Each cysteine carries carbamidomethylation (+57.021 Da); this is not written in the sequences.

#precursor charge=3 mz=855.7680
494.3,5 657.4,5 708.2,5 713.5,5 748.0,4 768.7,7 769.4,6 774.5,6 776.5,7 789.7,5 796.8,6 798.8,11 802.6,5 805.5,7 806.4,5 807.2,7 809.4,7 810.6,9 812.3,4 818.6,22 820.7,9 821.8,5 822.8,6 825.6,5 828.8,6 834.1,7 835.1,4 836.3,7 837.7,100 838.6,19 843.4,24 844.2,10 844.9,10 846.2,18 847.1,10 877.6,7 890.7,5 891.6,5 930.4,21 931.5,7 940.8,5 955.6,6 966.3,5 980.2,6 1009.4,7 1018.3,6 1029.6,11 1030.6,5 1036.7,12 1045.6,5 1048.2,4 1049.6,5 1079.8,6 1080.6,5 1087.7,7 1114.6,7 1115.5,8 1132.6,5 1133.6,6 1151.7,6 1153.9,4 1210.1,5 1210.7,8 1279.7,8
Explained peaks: y4 494.3, y5 +Y 657.4, y7 +GE 843.4, y8 +S 930.4, y9 +V 1029.6, b8 877.6, b10 +PI 1087.7, b15²⁺ 818.6, b19²⁺ 1036.7, y8 isotope 931.5, y9 isotope 1030.6
Assignment: LLHDTSPLPISAYQVSGEYSM[Oxidation]IK 0.99
Molecular formula: C115H181N27O37S
Precursor error: -0.4 ppm
Backbone bonds with an ion: 7 of 22
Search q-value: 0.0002
Source protein: Delta-aminolevulinic acid dehydratase (KP509_20G017900, A0A8T2SFD0)
Species: Ceratopteris richardii
Order taken from the database: L1-L8, P9-I10, S11-Q14, G17-E18, S20-K23

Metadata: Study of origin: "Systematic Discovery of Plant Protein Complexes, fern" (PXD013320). This sample is of Ceratopteris richardii origin. Sample details: run type: fraction series; material: frond extract; extract: native extract, size exclusion chromatography. Proteins were subjected to digestion with trypsin. The instrument was Orbitrap Fusion. Fragment masses are of low resolution, good to about 0.5 m/z.